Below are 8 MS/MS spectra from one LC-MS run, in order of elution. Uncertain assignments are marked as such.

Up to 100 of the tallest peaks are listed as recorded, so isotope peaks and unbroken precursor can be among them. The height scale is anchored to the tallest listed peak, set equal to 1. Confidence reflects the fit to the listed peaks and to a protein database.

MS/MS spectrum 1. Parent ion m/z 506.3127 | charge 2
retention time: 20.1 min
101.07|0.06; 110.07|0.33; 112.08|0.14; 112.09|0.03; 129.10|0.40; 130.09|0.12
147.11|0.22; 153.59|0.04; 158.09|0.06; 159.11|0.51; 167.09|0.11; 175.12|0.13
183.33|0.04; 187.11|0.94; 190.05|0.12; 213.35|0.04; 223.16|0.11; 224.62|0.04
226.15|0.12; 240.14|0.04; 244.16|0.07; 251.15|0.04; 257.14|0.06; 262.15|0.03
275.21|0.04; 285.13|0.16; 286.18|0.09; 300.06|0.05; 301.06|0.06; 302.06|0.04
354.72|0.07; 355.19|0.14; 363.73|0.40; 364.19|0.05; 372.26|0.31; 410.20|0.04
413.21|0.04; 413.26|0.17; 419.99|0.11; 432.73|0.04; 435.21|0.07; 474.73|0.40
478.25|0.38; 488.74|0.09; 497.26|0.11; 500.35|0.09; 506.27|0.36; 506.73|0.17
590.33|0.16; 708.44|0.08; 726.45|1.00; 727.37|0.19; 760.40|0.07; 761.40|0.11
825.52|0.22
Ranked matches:
1. SVVPEKPKK 0.99
Fragment ions: 129.10 is y1-H2O, 130.09 is y1-NH3, 147.11 is y1, 159.11 is a2, 187.11 is b2, 226.15 is internal KP, 275.21 is y2, 286.18 is b3, 354.72 is y6-H2O++, 355.19 is internal PEK, 363.73 is y6++, 372.26 is y3, 413.26 is y7++, 500.35 is y4, 708.44 is y6-H2O, 726.45 is y6, 825.52 is y7

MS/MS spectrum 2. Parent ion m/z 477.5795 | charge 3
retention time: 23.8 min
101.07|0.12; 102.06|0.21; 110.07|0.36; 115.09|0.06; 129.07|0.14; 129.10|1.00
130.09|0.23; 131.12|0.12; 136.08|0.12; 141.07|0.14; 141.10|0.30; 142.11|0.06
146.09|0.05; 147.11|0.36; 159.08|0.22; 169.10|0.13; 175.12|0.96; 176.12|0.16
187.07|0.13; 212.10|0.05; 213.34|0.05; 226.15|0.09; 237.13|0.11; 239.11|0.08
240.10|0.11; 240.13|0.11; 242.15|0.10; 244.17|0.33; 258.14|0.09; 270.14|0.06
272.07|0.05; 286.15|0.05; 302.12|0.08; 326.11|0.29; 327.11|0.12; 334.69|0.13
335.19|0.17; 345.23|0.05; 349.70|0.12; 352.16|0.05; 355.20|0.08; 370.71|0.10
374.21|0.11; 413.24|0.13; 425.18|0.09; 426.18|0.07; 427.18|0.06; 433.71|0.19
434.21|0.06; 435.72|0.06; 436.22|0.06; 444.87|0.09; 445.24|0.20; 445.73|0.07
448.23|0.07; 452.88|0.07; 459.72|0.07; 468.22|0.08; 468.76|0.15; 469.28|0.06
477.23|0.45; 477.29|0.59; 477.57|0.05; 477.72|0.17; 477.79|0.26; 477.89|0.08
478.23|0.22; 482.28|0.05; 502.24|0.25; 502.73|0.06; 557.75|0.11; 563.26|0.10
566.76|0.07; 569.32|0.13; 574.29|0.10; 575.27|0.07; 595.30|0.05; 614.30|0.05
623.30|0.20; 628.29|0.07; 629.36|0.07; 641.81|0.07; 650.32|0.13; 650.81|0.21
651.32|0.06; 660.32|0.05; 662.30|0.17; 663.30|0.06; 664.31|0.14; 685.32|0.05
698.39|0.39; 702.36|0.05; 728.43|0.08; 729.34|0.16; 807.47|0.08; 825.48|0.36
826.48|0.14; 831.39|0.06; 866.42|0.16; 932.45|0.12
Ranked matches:
1. LQEKTEQEAAQR 0.99
Fragment ions: 101.07 is imm Q, 102.06 is imm E, 175.12 is y1, 176.12 is y1 13C, 242.15 is b2, 286.15 is y2-NH3, 374.21 is y3, 574.29 is y5, 595.30 is y10++, 650.32 is y11-H2O++, 650.81 is y11-NH3++, 651.32 is y11-NH3++ 13C, 685.32 is y6-NH3, 702.36 is y6, 831.39 is y7, 932.45 is y8

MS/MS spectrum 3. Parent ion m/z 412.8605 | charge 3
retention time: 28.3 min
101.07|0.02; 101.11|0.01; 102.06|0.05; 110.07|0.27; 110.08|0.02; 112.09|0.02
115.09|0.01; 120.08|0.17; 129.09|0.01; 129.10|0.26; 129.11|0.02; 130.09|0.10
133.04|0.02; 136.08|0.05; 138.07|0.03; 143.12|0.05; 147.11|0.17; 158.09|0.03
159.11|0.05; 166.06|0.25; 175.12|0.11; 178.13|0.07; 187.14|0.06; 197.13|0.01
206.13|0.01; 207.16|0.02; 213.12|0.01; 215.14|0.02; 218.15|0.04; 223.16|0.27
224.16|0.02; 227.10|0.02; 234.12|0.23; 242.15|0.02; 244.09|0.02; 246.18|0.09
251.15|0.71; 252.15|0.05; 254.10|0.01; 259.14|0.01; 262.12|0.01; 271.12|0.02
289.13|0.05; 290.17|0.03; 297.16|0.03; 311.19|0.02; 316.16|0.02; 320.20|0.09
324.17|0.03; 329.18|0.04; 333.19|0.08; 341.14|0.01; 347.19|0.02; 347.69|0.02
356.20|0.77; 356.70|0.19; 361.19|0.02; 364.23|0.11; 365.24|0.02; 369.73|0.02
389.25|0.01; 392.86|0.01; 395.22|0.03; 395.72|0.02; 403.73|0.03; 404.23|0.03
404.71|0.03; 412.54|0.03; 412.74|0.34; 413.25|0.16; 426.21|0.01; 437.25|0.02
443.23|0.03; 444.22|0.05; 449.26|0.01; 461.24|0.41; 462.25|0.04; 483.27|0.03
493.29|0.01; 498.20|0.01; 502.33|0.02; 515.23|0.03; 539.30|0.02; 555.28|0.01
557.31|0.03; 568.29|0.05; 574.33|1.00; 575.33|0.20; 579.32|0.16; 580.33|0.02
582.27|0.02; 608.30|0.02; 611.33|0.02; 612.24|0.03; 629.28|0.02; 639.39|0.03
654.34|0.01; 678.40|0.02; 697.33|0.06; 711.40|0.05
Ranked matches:
1. KC[Carbamidomethyl]PENFNEAK 0.90
Fragment ions: 101.11 is a1, 102.06 is imm E, 120.08 is imm F, 129.10 is y1-H2O, 130.09 is y1-NH3, 133.04 is imm C(cam), 147.11 is y1, 218.15 is y2, 271.12 is b2-H2O, 289.13 is b2, 329.18 is y3-H2O, 347.19 is y3, 498.20 is b4-NH3, 515.23 is b4, 608.30 is y5, 612.24 is b5-NH3, 629.28 is b5

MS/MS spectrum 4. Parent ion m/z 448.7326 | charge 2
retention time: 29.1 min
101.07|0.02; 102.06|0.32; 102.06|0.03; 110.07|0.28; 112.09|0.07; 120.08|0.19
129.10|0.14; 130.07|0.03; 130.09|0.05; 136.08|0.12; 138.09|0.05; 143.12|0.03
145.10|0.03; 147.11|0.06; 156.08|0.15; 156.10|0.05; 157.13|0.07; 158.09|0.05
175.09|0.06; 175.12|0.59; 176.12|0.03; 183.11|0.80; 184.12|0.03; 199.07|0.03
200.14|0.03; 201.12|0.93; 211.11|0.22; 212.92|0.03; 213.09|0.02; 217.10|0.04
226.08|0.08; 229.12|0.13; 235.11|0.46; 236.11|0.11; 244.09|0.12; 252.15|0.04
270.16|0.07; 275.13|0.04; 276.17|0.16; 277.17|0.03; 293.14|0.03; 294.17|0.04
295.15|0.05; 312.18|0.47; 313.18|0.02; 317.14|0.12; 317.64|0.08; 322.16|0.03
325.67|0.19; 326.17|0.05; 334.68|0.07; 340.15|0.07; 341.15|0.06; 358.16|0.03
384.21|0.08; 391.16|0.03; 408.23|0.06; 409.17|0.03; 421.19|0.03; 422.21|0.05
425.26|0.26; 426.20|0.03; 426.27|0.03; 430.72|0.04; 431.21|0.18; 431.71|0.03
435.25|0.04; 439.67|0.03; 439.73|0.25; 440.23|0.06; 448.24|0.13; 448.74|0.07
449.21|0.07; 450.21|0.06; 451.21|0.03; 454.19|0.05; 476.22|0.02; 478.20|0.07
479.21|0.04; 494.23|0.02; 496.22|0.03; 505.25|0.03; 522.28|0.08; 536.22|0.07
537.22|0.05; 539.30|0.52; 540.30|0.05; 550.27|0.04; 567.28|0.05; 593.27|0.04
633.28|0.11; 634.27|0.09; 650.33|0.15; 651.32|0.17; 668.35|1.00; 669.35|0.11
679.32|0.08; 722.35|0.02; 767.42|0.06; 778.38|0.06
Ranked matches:
1. EVENIHR 0.75
Fragment ions: 102.06 is a1, 110.07 is imm H, 112.09 is imm R-NH3, 158.09 is y1-NH3, 175.12 is y1, 176.12 is y1 13C, 201.12 is a2, 211.11 is b2-H2O, 226.08 is internal EN-H2O, 229.12 is b2, 244.09 is internal EN, 270.16 is y4++, 294.17 is y2-H2O, 295.15 is y2-NH3, 312.18 is y2, 313.18 is y2 13C, 325.67 is y5-H2O++, 326.17 is y5-NH3++, 334.68 is y5++, 340.15 is b3-H2O, 358.16 is b3, 384.21 is y6++, 425.26 is y3, 426.27 is y3 13C, 439.73 is prec-H2O++, 440.23 is prec-H2O++ 13C, 448.74 is prec++, 454.19 is b4-H2O, 494.23 is internal ENIH, 522.28 is y4-NH3, 539.30 is y4, 540.30 is y4 13C, 567.28 is b5-H2O, 650.33 is y5-H2O, 651.32 is y5-NH3, 668.35 is y5, 669.35 is y5 13C, 722.35 is b6, 767.42 is y6

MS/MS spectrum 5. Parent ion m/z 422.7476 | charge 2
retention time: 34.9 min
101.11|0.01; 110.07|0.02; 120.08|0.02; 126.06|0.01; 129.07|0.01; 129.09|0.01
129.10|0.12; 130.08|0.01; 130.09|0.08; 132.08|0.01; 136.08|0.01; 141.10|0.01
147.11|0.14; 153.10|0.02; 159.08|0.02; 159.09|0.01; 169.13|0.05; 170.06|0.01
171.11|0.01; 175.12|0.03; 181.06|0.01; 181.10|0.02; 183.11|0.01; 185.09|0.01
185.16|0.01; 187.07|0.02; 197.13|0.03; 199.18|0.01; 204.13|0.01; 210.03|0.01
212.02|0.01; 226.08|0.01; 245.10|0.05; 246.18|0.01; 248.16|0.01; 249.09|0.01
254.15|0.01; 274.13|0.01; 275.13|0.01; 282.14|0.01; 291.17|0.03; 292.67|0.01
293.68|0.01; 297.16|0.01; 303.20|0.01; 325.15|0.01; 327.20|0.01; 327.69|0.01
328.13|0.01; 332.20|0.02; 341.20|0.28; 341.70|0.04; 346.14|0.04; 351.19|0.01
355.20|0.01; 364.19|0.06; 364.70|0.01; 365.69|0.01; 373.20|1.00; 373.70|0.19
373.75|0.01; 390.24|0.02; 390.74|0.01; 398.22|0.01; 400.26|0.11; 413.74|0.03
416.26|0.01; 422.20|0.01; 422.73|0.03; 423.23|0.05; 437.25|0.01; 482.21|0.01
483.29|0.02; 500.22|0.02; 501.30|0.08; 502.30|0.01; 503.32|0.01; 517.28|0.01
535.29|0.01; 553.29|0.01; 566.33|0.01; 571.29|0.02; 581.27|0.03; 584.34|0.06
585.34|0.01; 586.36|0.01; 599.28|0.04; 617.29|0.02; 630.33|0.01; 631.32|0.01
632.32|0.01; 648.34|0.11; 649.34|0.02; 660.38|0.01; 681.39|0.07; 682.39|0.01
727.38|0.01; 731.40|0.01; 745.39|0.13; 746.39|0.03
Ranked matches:
1. QNVLVSGK 0.90
Fragment ions: 101.11 is imm K, 129.10 is y1-H2O, 130.09 is y1-NH3, 147.11 is y1, 204.13 is y2, 226.08 is b2-NH3, 291.17 is y3, 325.15 is b3-NH3, 390.24 is y4, 413.74 is prec-H2O++, 437.25 is b4-H2O, 503.32 is y5

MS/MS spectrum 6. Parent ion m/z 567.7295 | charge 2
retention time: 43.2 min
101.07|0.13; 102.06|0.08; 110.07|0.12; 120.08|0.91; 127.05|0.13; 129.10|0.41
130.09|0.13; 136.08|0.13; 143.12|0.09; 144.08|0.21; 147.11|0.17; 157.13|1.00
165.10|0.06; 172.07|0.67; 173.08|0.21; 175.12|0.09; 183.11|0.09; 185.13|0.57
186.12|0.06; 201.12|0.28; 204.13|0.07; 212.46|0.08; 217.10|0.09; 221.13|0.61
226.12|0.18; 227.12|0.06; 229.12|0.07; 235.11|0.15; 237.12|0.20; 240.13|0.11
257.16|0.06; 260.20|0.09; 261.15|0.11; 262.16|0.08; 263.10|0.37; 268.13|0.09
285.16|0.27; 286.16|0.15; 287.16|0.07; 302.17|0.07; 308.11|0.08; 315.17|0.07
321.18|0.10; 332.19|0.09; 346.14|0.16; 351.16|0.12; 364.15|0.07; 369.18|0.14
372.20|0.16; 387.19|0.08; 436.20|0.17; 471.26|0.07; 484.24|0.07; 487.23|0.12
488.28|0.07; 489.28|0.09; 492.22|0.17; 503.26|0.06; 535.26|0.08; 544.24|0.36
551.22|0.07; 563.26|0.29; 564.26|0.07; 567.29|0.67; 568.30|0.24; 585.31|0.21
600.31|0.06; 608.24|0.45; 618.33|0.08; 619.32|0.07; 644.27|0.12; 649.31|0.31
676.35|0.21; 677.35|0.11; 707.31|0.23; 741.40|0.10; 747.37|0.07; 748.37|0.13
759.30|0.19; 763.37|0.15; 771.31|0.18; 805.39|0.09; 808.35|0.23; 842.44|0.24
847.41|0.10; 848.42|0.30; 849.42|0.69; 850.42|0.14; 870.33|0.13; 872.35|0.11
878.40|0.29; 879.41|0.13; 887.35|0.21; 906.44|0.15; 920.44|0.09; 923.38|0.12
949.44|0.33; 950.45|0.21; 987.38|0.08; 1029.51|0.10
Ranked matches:
1. FDTYGDGM[Oxidation]GR 0.99
Fragment ions: 120.08 is imm F, 136.08 is imm Y, 175.12 is y1, 235.11 is a2, 263.10 is b2, 346.14 is b3-H2O, 364.15 is b3, 372.20 is y4-CH4SO, 436.20 is y4, 487.23 is y5-CH4SO, 544.24 is y6-CH4SO, 551.22 is y5, 608.24 is y6, 707.31 is y7-CH4SO, 771.31 is y7, 808.35 is y8-CH4SO, 872.35 is y8, 923.38 is y9-CH4SO, 987.38 is y9
Looks chimeric with: EVTGVNVNM[Oxidation]R (2+, m/z 567.78): 229.12 is b2, 387.19 is b4, 535.26 is y4, 649.31 is y5, 748.37 is y6, 805.39 is y7, 906.44 is y8

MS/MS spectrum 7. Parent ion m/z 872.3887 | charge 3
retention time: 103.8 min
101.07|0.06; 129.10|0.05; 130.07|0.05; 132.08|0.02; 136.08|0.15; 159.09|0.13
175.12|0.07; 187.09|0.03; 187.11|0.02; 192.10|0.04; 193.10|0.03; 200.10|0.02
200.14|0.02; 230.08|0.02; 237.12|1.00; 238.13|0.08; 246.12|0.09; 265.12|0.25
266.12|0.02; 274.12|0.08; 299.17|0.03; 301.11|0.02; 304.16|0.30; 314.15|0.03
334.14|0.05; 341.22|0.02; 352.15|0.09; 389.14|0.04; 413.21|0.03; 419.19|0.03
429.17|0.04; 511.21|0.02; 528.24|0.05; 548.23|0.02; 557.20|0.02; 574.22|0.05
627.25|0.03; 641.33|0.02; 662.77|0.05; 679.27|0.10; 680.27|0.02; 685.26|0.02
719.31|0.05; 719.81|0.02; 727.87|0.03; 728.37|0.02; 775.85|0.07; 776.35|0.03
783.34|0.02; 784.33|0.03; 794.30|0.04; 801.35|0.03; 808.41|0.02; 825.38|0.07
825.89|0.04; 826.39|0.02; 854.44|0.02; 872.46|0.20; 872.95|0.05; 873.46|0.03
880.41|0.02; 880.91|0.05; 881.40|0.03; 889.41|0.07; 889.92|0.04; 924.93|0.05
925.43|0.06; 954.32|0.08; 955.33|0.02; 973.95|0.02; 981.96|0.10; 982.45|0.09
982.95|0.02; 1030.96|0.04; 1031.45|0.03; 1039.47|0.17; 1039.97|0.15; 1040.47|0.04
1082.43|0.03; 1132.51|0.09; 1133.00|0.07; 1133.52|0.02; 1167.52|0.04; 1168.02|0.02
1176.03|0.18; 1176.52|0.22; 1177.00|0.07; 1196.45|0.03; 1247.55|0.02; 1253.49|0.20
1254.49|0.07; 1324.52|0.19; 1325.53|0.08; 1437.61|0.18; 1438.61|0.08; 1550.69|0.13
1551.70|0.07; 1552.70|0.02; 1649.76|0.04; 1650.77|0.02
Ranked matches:
1. TYSWDNAQVILAGNKC[Carbamidomethyl]DMEDER 0.99
Fragment ions: 101.07 is imm Q, 136.08 is imm Y, 159.09 is imm W, 175.12 is y1, 200.10 is internal AQ, 230.08 is internal DN, 237.12 is a2, 238.13 is a2 13C, 246.12 is internal SW-CO, 265.12 is b2, 266.12 is b2 13C, 274.12 is internal SW, 299.17 is internal AQV, 301.11 is internal DNA, 304.16 is y2, 314.15 is internal NAQ, 334.14 is b3-H2O, 341.22 is internal QVI, 352.15 is b3, 389.14 is internal SWD, 413.21 is internal NAQV, 419.19 is y3, 429.17 is internal DNAQ, 548.23 is y4, 627.25 is y10++, 662.77 is y11++, 679.27 is y5, 680.27 is y5 13C, 719.31 is y12++, 719.81 is y12++ 13C, 775.85 is y13++, 776.35 is y13++ 13C, 794.30 is y6, 825.38 is y14++, 825.89 is y14++ 13C, 826.39 is y14++ 13C2, 880.41 is y15-H2O++, 880.91 is y15-NH3++, 889.41 is y15++, 889.92 is y15++ 13C, 924.93 is y16++, 925.43 is y16++ 13C, 954.32 is y7, 955.33 is y7 13C, 981.96 is y17++, 982.45 is y17++ 13C, 982.95 is y17++ 13C2, 1030.96 is y18-NH3++, 1031.45 is y18-NH3++ 13C, 1039.47 is y18++, 1039.97 is y18++ 13C, 1040.47 is y18++ 13C2, 1082.43 is y8, 1132.51 is y19++, 1133.00 is y19++ 13C, 1167.52 is y20-NH3++, 1168.02 is y20-NH3++ 13C, 1176.03 is y20++, 1253.49 is y10, 1254.49 is y10 13C, 1324.52 is y11, 1325.53 is y11 13C, 1437.61 is y12, 1438.61 is y12 13C, 1550.69 is y13, 1551.70 is y13 13C, 1552.70 is y13 13C2, 1649.76 is y14, 1650.77 is y14 13C

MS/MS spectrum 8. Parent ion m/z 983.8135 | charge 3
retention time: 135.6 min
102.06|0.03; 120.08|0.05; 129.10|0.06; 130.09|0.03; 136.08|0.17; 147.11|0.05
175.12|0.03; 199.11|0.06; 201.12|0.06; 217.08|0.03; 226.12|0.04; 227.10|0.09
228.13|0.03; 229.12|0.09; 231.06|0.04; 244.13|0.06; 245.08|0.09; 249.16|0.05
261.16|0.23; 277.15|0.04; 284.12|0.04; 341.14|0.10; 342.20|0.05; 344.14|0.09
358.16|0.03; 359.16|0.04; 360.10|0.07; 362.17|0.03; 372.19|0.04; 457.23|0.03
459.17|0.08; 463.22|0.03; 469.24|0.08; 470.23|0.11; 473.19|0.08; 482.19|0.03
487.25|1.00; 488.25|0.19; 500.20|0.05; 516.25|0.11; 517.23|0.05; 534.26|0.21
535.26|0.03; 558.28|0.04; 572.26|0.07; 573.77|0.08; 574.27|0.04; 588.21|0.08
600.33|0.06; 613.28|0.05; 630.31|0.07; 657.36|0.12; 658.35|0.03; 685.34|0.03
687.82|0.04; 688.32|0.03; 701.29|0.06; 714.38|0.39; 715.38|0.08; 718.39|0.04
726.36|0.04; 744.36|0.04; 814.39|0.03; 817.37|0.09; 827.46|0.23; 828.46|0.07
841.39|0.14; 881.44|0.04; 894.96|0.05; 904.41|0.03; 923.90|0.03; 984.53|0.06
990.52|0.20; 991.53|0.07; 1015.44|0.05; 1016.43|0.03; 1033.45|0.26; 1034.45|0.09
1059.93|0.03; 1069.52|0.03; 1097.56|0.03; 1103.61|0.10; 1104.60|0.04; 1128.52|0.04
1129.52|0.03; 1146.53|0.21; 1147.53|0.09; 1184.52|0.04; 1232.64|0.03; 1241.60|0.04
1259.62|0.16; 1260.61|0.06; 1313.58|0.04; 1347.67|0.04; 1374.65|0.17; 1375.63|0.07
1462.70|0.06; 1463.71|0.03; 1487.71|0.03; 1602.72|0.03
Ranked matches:
1. TPYTAPGESEILDLDDELYLGGLPENK 0.98
Fragment ions: 102.06 is imm E, 129.10 is y1-H2O, 130.09 is y1-NH3, 136.08 is imm Y, 147.11 is y1, 199.11 is b2, 201.12 is internal LD-CO, 217.08 is internal ES, 226.12 is internal APG, 227.10 is internal PE, 228.13 is internal LGG, 229.12 is internal LD, 231.06 is internal DD, 244.13 is y4++, 245.08 is internal DE, 249.16 is internal LY-CO, 261.16 is y2, 277.15 is internal LY, 284.12 is internal PGE, 341.14 is internal PEN, 342.20 is internal ILD, 344.14 is internal DLD, 360.10 is internal DDE, 362.17 is b3, 372.19 is y3-H2O, 457.23 is internal LDLD, 459.17 is internal DLDD, 463.22 is b4, 469.24 is y4-H2O, 470.23 is y4-NH3, 473.19 is internal LDDE, 487.25 is y4, 488.25 is y4 13C, 500.20 is internal PGESE, 516.25 is b5-H2O, 534.26 is b5, 535.26 is b5 13C, 600.33 is y5, 613.28 is internal PGESEI, 657.36 is y6, 658.35 is y6 13C, 714.38 is y7, 715.38 is y7 13C, 817.37 is b8, 827.46 is y8, 828.46 is y8 13C, 904.41 is b9, 990.52 is y9, 991.53 is y9 13C, 1015.44 is b10-H2O, 1016.43 is b10-H2O 13C, 1033.45 is b10, 1034.45 is b10 13C, 1103.61 is y10, 1128.52 is b11-H2O, 1129.52 is b11-H2O 13C, 1146.53 is b11, 1147.53 is b11 13C, 1232.64 is y11, 1241.60 is b12-H2O, 1259.62 is b12, 1260.61 is b12 13C, 1347.67 is y12, 1374.65 is b13, 1462.70 is y13, 1463.71 is y13 13C, 1487.71 is b14, 1602.72 is b15

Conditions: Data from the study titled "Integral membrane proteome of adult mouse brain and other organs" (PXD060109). The sample was sourced from Mus musculus. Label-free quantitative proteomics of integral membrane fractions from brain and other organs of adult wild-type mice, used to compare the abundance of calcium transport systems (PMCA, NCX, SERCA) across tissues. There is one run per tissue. Recorded for this sample: genotype: wild type; material: forebrain; extract: integral membrane fraction (carbonate-extracted); time: adult. The proteins were cleaved with trypsin.